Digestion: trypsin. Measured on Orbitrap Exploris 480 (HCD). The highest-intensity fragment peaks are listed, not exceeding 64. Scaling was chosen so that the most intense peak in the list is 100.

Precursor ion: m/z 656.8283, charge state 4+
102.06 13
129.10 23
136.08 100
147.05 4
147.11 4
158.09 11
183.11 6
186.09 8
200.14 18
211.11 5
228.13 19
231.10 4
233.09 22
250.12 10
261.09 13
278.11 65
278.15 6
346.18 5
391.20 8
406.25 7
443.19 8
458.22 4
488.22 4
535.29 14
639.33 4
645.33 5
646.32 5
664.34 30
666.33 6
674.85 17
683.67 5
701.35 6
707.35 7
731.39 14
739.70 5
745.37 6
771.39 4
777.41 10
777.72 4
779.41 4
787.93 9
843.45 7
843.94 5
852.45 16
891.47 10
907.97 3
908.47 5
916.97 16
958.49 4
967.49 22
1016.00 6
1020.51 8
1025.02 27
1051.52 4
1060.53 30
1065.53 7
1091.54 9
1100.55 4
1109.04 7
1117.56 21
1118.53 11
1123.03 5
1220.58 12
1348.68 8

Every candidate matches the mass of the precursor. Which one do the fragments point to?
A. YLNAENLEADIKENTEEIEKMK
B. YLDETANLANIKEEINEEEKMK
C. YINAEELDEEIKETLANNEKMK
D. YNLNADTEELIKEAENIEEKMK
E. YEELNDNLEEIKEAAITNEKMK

D fits best.

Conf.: confident, 99%
Ions assigned:
* 102.06 = Imm-E
* 129.10 = y1-H2O
* 136.08 = Imm-Y
* 147.11 = y1
* 158.09 = int. NA-CO
* 186.09 = int. NA
* 200.14 = int. NL-CO
* 228.13 = int. NL
* 231.10 = int. TE
* 250.12 = a2
* 261.09 = b2-NH3
* 278.11 = b2
* 278.15 = y2
* 391.20 = b3
* 406.25 = y3
* 458.22 = int. KEAE
* 488.22 = b4-NH3
* 535.29 = y4
* 645.33 = y16+++
* 646.32 = y5-H2O
* 664.34 = y5
* 666.33 = y11-NH3++
* 674.85 = y11++
* 683.67 = y17+++
* 707.35 = y18+++
* 731.39 = y12++
* 745.37 = y19+++
* 777.41 = y6
* 779.41 = y13-NH3++
* 787.93 = y13++
* 843.45 = y14-H2O++
* 843.94 = y14-NH3++
* 852.45 = y14++
* 891.47 = y7
* 907.97 = y15-H2O++
* 908.47 = y15-NH3++
* 916.97 = y15++
* 958.49 = y16-H2O++
* 967.49 = y16++
* 1016.00 = y17-H2O++
* 1020.51 = y8
* 1025.02 = y17++
* 1051.52 = y18-H2O++
* 1060.53 = y18++
* 1091.54 = y9
* 1109.04 = y19-NH3++
* 1117.56 = y19++
* 1220.58 = y10
* 1348.68 = y11